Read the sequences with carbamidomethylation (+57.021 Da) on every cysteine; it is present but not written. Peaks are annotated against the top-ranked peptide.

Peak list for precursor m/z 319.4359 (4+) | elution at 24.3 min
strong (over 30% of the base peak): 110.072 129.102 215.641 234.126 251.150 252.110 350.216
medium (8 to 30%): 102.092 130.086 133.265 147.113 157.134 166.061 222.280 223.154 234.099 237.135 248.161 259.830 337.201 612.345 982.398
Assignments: {"y1": 147.11, "y2": 248.16, "y6": 612.35, "b2": 251.15, "b3": 350.22, "y1-H2O": 129.10, "y1-NH3": 130.09, "a2": 223.15, "HV internal": 237.14, "GGH internal": 252.11, "immonium H": 110.07}
First choice: IHVEALGGHLTK
Match confidence: 90%
Modified residues: none; Intensity explained: 64%; Bonds covered: 5 of 11; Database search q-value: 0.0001; Observed mass: 1273.714 Da; Residues the ladder does not order: I1-H2, E4-L6, G7-L10

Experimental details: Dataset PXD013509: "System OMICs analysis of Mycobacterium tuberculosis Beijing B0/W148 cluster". Species: Mycobacterium tuberculosis. Sample details: material: cells; medium: Middlebrook 7H9 with OADC; extract: whole-cell lysate, in-gel trypsin digest. The enzyme used for digestion was trypsin. The instrument in this experiment was Q Exactive.